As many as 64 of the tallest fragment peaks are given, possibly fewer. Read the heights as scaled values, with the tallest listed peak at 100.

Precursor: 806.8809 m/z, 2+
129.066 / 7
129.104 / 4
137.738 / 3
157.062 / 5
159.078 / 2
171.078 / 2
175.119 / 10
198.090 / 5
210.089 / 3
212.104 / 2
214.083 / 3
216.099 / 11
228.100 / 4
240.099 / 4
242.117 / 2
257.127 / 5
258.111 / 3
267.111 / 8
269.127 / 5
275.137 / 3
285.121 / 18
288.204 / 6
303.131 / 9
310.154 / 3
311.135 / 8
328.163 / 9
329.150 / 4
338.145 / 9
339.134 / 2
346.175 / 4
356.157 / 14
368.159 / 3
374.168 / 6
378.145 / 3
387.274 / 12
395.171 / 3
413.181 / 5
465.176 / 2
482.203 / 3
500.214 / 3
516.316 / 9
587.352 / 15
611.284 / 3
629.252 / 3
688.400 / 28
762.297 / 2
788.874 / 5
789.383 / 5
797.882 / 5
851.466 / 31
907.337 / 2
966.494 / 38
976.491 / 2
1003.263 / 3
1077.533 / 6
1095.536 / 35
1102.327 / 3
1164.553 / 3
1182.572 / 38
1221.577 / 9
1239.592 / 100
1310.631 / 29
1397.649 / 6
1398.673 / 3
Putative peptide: AGSSAGSEDYTAEVIR
P(correct): 99%
Modified residues: none
Monoisotopic mass: 1611.7376 Da
Precursor error: +6.0 ppm
Backbone bonds with an ion: 14 of 15
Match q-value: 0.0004
Measured neutral mass: 1611.747 Da
Peptide ends: one end was not made by the enzyme
Order not fixed by the main ion series: A1-G2
Peak identities:
ion	m/z
b2	129.066
int(SA)	159.078
y1	175.119
b3-H2O	198.090
b3	216.099
a4	275.137
b4-H2O	285.121
y2	288.204
b4	303.131
a5	346.175
b5-H2O	356.157
b5	374.168
y3	387.274
b6-H2O	413.181
b7-H2O	500.214
y4	516.316
y5	587.352
b8-H2O	629.252
y6	688.400
b9	762.297
parent-H2O++	797.882
y7	851.466
y8	966.494
y9-H2O	1077.533
y9	1095.536
y10-H2O	1164.553
y10	1182.572
y11-H2O	1221.577
y11	1239.592
y12	1310.631
y13	1397.649

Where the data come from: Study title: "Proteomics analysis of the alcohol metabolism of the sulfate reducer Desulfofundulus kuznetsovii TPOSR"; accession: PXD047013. The sample derives from Desulfofundulus sp. TPOSR. The sample: strain: TPOSR (DSM 110707); genome: GCF_011393055.1; material: cells; time: mid-exponential phase. Protease used: trypsin. Peptides were fragmented with HCD and the spectra were recorded on Orbitrap Exploris 480.